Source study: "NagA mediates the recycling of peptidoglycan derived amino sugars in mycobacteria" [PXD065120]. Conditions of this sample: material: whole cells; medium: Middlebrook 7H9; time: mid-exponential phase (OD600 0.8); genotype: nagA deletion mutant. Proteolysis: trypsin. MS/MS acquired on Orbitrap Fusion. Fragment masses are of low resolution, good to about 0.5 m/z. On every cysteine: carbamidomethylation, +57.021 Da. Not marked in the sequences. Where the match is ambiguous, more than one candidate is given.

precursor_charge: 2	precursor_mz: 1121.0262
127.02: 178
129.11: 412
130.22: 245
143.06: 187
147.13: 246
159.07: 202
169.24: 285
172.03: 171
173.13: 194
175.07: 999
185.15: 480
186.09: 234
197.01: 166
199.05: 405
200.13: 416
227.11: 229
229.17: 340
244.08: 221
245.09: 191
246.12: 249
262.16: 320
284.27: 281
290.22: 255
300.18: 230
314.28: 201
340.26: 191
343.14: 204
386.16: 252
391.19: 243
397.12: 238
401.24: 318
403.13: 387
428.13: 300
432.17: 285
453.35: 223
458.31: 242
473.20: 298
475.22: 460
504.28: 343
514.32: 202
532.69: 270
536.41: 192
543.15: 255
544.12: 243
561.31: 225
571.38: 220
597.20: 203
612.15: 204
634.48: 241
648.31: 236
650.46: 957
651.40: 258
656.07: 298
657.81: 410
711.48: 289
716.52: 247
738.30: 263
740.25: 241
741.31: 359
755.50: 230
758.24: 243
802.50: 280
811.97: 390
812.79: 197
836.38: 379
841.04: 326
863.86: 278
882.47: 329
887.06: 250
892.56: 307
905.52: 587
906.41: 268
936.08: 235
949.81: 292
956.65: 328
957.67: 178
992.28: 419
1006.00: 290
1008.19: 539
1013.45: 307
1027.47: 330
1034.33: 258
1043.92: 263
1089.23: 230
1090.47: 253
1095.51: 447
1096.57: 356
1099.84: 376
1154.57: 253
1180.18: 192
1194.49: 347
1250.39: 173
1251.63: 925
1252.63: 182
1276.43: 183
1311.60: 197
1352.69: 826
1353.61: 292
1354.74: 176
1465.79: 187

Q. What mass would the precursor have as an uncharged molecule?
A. It comes to 2240.038 Da, via (m/z − 1.00728) × 2.

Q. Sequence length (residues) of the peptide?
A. 22 residues long.

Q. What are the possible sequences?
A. GNTCELTLTGVSGDADTFGVAR (prob. 0.99)

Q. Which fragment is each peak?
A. 175.07 = y1, 650.46 = y6, 1251.63 = y13, 1352.69 = y14, 1008.19 = y10, 1095.51 = y11, 836.38 = y8, 1096.57 = y11 M+1, 1194.49 = y12, 1353.61 = y14 M+1, 651.40 = y6 M+1, 246.12 = y2, 758.24 = b7-H2O, 1465.79 = y15, 1252.63 = y13 M+1, 172.03 = b2

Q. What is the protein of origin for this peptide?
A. Aminotransferase class-III (MSMEG_5211, A0R2R8), residues 480 to 501.

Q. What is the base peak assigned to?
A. The peak at m/z 175.07 is assigned to y1, which represents the last residue (R), charge 1+.

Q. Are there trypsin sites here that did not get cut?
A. None present.

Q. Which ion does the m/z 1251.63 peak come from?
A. The ion y13 accounts for m/z 1251.63: the last 13 residues (GVSGDADTFGVAR), charge 1+.